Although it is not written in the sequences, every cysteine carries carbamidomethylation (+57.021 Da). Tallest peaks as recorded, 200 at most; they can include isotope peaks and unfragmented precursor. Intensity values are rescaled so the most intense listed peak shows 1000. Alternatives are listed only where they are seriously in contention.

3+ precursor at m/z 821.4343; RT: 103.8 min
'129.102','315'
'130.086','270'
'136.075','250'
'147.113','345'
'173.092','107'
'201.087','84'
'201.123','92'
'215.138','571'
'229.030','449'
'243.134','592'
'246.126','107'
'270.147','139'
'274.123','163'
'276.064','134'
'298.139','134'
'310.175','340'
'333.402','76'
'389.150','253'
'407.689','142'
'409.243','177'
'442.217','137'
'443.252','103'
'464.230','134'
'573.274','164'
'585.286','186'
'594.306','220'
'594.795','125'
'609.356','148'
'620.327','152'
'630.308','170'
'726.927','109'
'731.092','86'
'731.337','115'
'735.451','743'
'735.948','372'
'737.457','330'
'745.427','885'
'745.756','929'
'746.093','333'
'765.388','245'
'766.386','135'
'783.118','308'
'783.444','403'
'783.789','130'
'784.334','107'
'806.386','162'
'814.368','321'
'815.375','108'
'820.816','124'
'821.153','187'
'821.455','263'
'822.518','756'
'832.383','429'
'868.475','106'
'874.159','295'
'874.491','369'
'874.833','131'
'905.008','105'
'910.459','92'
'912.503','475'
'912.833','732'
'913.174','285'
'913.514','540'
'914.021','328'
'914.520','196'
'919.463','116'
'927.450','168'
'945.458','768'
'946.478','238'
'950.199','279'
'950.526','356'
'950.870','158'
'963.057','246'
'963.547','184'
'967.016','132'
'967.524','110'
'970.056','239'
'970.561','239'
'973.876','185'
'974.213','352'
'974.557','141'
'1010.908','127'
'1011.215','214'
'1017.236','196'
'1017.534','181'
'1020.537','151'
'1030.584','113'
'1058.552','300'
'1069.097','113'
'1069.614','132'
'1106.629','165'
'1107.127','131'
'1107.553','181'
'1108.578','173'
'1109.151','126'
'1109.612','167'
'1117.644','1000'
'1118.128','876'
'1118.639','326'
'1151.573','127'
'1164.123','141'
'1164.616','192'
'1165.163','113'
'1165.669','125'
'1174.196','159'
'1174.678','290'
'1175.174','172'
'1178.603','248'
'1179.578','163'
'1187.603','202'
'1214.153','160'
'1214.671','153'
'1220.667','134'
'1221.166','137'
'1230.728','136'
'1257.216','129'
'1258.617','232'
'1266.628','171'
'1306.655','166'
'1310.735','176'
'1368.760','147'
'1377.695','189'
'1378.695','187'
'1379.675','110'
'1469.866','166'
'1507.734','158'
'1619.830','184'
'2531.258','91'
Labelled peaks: 147.113 = y1 +K, 620.327 = y5, 806.386 = y7 +AD, 919.463 = y8 +L, 1020.537 = y9 +T, 1107.553 = y10 +S, 1178.603 = y11 +A, 1306.655 = y12 +Q, 1377.695 = y13 +A, 1619.830 = y15 +LE, 910.459 = y17++ +SI, 967.016 = y18++ +L, 243.134 = b2 +LE, 129.102 = y1-H2O, 130.086 = y1-NH3, 173.092 = y3-H2O++, 1058.552 = y20-NH3++, 215.138 = a2, 967.524 = y18++ isotope, 1378.695 = y13 isotope
Ranking:
* LESTVLSILEAQASTLADEKSEK, probability 99%
Molecular formula: C105H180N26O41; Observed mass: 2461.281 Da; Order not shown by the fragments: L1-E2, S3-V5, S7-I8, L9-E10, A17-D18, E19-E22

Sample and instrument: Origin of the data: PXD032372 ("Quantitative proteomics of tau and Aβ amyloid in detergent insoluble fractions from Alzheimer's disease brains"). Taxonomy: Homo sapiens. Sample conditions: material: frontal cortex; clinical group: Alzheimer's disease. Digestion enzyme: trypsin. Fragmentation: HCD; instrument: Orbitrap Eclipse.